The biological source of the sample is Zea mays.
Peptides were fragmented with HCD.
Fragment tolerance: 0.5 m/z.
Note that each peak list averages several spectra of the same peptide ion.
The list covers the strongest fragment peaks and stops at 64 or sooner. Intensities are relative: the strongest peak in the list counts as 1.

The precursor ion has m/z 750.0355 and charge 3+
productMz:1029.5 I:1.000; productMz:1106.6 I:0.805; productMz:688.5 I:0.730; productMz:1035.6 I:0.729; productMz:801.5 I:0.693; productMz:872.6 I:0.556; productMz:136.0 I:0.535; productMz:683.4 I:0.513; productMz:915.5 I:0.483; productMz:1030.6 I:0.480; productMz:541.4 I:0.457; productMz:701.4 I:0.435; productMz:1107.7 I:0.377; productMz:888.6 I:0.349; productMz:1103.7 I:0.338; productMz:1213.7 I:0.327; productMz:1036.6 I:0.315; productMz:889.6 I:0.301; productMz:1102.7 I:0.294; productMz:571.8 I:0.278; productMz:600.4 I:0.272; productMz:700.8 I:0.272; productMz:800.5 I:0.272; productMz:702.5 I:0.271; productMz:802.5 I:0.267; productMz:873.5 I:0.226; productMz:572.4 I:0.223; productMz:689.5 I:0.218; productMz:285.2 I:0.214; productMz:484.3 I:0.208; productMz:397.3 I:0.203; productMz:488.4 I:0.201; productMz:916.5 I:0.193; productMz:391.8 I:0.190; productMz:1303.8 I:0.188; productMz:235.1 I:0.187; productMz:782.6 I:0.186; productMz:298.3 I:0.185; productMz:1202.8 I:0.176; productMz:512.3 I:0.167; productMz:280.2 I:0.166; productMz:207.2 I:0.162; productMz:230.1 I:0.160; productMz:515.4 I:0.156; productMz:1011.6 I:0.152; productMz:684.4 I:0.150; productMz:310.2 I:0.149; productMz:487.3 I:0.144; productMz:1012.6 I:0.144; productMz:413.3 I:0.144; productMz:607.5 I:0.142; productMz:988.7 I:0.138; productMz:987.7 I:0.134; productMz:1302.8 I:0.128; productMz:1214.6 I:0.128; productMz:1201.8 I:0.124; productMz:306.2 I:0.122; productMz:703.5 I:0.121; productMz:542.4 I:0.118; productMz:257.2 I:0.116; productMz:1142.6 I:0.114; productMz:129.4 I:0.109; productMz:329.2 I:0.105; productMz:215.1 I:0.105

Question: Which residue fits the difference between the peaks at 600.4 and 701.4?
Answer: gap=101.0; residue=threonine (T); residue mass=101.0

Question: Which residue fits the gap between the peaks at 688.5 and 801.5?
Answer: The spacing of 113.0 matches leucine or isoleucine (L/I), whose residue mass is 113.1.

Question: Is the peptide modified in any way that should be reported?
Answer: Modifications to report: none.

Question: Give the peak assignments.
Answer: 310.2 = y2 | 397.3 = y3 | 484.3 = y4 | 541.4 = y5 | 688.5 = y6 | 801.5 = y7 | 872.6 = y8 | 1035.6 = y9 | 1106.6 = y10 | 285.2 = b2 | 487.3 = b4 | 600.4 = b5 | 701.4 = b6 | 800.5 = b7 | 915.5 = b8 | 1029.5 = b9 | 515.4 = b9++ | 1142.6 = b10 | 571.8 = b10++ | 1213.7 = b11 | 607.5 = b11++ | 683.4 = b6-H2O | 782.6 = b7-H2O | 1011.6 = b9-H2O | 257.2 = a2 | 136.0 = imm Y | 542.4 = y5 isotope | 684.4 = b6-H2O isotope | 689.5 = y6 isotope | 802.5 = y7 isotope | 873.5 = y8 isotope | 916.5 = b8 isotope | 1030.6 = b9 isotope | 1036.6 = y9 isotope | 1107.7 = y10 isotope | 1214.6 = b11 isotope

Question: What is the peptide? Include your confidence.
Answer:
- HFSDLTVDNIAYAIFGSSYK, 99%

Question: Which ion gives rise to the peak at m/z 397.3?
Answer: The peak at m/z 397.3 is assigned to y3, which represents the last 3 residues (SYK), charge 1+.

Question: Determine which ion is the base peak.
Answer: The annotation at m/z 1029.5 is b9, which stands for the first 9 residues (HFSDLTVDN), charge 1+.

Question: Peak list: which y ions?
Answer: y2, y3, y4, y5, y6, y7, y8, y9 and y10.

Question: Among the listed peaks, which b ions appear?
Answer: b2, b4, b5, b6, b7, b8, b9, b10 and b11.